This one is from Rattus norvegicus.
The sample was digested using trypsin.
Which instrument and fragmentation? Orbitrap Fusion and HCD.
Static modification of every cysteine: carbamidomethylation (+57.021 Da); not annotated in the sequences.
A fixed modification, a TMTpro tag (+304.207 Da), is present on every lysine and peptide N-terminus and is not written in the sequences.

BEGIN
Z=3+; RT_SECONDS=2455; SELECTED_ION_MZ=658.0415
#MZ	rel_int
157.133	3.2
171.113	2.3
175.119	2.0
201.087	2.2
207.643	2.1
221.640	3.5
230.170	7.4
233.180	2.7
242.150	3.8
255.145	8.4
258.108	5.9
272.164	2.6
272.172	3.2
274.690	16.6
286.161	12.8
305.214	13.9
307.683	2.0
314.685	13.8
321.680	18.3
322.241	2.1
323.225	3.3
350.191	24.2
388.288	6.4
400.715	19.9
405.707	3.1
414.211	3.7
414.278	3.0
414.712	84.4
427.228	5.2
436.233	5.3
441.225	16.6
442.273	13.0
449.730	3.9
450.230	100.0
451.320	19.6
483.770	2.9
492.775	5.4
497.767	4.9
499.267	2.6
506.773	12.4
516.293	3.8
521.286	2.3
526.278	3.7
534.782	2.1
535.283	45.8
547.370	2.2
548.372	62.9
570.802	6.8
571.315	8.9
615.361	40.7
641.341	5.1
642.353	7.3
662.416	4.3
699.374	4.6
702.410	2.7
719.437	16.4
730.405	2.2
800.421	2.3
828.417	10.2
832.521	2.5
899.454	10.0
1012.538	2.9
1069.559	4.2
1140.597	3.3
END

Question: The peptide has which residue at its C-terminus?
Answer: Lysine, symbol K.

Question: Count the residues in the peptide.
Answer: Residue count: 14.

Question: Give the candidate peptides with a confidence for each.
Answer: HEAGEALGAIGNPK [99%]

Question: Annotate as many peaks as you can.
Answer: internal-LG at 171.113; internal-EA at 201.087; b1²⁺ at 221.640; internal-ALG at 242.150; internal-EAG at 258.108; y2²⁺ at 274.690; b2²⁺ at 286.161; whole tag at 305.214; b3²⁺ at 321.680; b4²⁺ at 350.191; b5-H2O²⁺ at 405.707; a1 at 414.278; b5²⁺ at 414.712; b6-H2O²⁺ at 441.225; b1 at 442.273; b6²⁺ at 450.230; y1 at 451.320; b7-H2O²⁺ at 497.767; b7²⁺ at 506.773; b8-H2O²⁺ at 526.278; b8²⁺ at 535.283; y2 at 548.372; b9²⁺ at 570.802; b2 at 571.315; b3 at 642.353; y3 at 662.416; b4 at 699.374; y4-NH3 at 702.410; y4 at 719.437; a5 at 800.421; b5 at 828.417; y5 at 832.521; b6 at 899.454; b7 at 1012.538; b8 at 1069.559; b9 at 1140.597

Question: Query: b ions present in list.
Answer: b1, b2, b3, b4, b5, b6, b7, b8 and b9.